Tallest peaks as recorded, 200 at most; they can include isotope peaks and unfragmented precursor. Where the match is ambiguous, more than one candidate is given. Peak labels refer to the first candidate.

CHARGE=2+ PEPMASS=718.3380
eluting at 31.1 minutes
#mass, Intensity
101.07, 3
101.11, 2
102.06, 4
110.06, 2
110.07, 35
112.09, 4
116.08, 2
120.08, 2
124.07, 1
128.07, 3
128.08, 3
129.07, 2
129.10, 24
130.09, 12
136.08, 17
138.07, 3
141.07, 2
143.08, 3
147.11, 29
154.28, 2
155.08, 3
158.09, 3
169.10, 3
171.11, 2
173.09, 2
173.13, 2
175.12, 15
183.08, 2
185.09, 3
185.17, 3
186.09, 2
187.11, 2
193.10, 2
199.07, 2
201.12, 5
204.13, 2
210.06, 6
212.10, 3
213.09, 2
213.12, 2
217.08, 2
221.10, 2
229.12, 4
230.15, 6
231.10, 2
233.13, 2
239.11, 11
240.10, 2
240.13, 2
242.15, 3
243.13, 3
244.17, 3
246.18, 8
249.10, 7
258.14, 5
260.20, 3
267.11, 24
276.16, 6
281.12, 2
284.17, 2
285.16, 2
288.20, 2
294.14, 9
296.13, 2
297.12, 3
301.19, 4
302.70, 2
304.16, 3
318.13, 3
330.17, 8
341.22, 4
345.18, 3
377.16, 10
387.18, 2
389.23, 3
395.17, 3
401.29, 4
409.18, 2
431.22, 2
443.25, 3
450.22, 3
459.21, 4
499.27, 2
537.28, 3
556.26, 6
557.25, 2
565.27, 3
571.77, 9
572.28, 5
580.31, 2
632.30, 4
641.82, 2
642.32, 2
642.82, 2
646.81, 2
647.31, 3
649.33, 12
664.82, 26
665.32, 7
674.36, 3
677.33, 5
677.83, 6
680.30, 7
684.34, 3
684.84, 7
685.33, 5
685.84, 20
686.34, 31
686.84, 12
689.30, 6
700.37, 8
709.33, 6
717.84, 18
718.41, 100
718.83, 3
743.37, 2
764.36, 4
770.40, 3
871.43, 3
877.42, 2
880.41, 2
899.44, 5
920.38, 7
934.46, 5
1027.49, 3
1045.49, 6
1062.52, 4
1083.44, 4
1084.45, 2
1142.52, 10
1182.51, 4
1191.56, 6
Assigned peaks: 147.11 is y(1) | 294.14 is y(2) | 409.18 is y(3) | 880.41 is y(7) | 556.26 is b(4) | 770.40 is b(6) | 899.44 is b(7) | 450.22 is b(7)(2+) | 1027.49 is b(8) | 1142.52 is b(9) | 571.77 is b(9)(2+) | 129.10 is y(1)-H2O | 130.09 is y(1)-NH3 | 230.15 is y(2)-CH4SO | 345.18 is y(3)-CH4SO | 276.16 is b(2)-H2O | 686.34 is parent-CH4SO(2+) | 709.33 is parent-H2O(2+) | 330.17 is int(DTL) | 459.21 is int(DTLE) | 101.07 is Q immonium | 101.11 is K immonium | 102.06 is E immonium | 110.07 is H immonium | 112.09 is R-NH3 immonium | 120.08 is F immonium | 572.28 is b(9)(2+)+i | 686.84 is parent-CH4SO(2+)+i
Best hit: HRFDTLEQDM(ox)K
P(correct): 0.99
Could also be: nothing close
Molecular formula: C60H94N18O21S
Error: +3.7 ppm
Share of listed intensity explained: 31%
Bonds covered: 6 of 10
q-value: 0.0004
Organism: Caenorhabditis elegans
Order not fixed by the main ion series: H1-D4, T5-L6

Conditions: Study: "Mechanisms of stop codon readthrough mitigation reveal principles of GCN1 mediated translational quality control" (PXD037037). The study's record names Caenorhabditis elegans and Homo sapiens. Enzymatic digestion was performed using trypsin. For these measurements the instrument was Q Exactive HF and fragmentation was done by HCD.